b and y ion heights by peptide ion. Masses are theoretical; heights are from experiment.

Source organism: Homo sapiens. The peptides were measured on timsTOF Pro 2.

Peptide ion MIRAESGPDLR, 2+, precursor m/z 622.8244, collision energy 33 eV
288.203 ... 100 <y2+>
500.283 ... 27 <y4+>
557.304 ... 53 <y5+>
601.313 ... 68 <b5+>
644.336 ... 37 <y6+>
688.345 ... 47 <b6+>
745.366 ... 63 <b7+>
773.379 ... 54 <y7+>
842.419 ... 37 <b8+>
844.416 ... 25 <y8+>
957.446 ... 35 <b9+>

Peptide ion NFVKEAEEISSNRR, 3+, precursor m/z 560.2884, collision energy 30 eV
361.187 ... 24 <b3+>
366.709 ... 35 <y6++>
431.230 ... 25 <y7++>
495.752 ... 32 <y8++>
531.270 ... 61 <y9++>
532.295 ... 14 <y4+>
595.792 ... 86 <y10++>
618.325 ... 19 <b5+>
619.327 ... 14 <y5+>
659.839 ... 100 <y11++>
709.373 ... 66 <y12++>
732.411 ... 34 <y6+>
782.908 ... 24 <y13++>
818.404 ... 18 <b7+>
947.447 ... 14 <b8+>
1061.533 ... 28 <y9+>

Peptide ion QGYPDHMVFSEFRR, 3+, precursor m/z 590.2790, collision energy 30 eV
304.169 ... 18 <y4++>
349.151 ... 11 <b3+>
421.219 ... 21 <y6++>
470.754 ... 38 <y7++>
478.288 ... 19 <y3+>
536.274 ... 25 <y8++>
604.803 ... 100 <y9++>
607.331 ... 29 <y4+>
662.317 ... 23 <y10++>
694.363 ... 22 <y5+>
710.843 ... 89 <y11++>
792.375 ... 24 <y12++>
820.886 ... 48 <y13++>
841.432 ... 12 <y6+>
940.500 ... 27 <y7+>
1208.599 ... 15 <y9+>

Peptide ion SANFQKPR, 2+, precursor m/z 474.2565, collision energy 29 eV
272.172 ... 29 <y2+>
400.267 ... 22 <y3+>
528.325 ... 43 <y4+>
675.394 ... 100 <y5+>
773.394 ... 16 <b7+>
789.437 ... 30 <y6+>
860.474 ... 3 <y7+>

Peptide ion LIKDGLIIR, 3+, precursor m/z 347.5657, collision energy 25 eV
288.203 ... 24 <y2+>
401.287 ... 52 <y3+>
407.761 ... 48 <y7++>
514.371 ... 24 <y4+>
527.319 ... 27 <b5+>
571.393 ... 76 <y5+>
640.403 ... 29 <b6+>
686.420 ... 100 <y6+>
814.515 ... 33 <y7+>

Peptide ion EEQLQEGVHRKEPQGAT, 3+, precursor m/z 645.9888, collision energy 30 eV
376.183 ... 59 <y4+>
387.151 ... 62 <b3+>
473.235 ... 16 <y5+>
561.804 ... 51 <y10++>
590.315 ... 29 <y11++>
628.294 ... 11 <b5+>
654.836 ... 46 <y12++>
667.844 ... 39 <b11++>
718.866 ... 20 <y13++>
730.373 ... 12 <y7+>
732.365 ... 33 <b12++>
775.408 ... 100 <y14++>
839.437 ... 89 <y15++>
844.921 ... 31 <b14++>
873.432 ... 47 <b15++>
886.474 ... 47 <y8+>
903.958 ... 54 <y16++>
908.950 ... 35 <b16++>
1023.533 ... 41 <y9+>

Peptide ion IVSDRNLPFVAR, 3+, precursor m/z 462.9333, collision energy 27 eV
300.192 ... 24 <b3+>
486.791 ... 20 <y8++>
492.293 ... 28 <y4+>
544.304 ... 13 <y9++>
571.320 ... 20 <b5+>
571.322 ... 19 <b10++>
587.820 ... 87 <y10++>
589.346 ... 29 <y5+>
637.354 ... 100 <y11++>
685.363 ... 14 <b6+>
702.430 ... 18 <y6+>
798.447 ... 13 <b7+>
816.473 ... 16 <y7+>

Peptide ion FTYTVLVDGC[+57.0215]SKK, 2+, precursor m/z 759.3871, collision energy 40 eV
249.123 ... 88 <b2+>
362.240 ... 56 <y3+>
412.187 ... 66 <b3+>
513.234 ... 78 <b4+>
579.292 ... 65 <y5+>
612.303 ... 37 <b5+>
694.319 ... 100 <y6+>
793.387 ... 93 <y7+>
906.471 ... 53 <y8+>
1005.540 ... 8 <y9+>
1106.587 ... 79 <y10+>
1269.651 ... 57 <y11+>

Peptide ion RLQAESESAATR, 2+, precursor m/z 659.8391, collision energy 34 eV
276.167 ... 35 <y2+>
347.204 ... 35 <y3+>
398.251 ... 33 <b3+>
418.241 ... 46 <y4+>
469.288 ... 29 <b4+>
505.273 ... 100 <y5+>
598.331 ... 32 <b5+>
634.315 ... 46 <y6+>
685.363 ... 33 <b6+>
721.348 ... 48 <y7+>
814.405 ... 32 <b7+>
850.390 ... 55 <y8+>
901.437 ... 27 <b8+>
921.427 ... 31 <y9+>
972.474 ... 21 <b9+>
1043.512 ... 41 <b10+>
1049.486 ... 46 <y10+>
1144.559 ... 25 <b11+>
1162.570 ... 31 <y11+>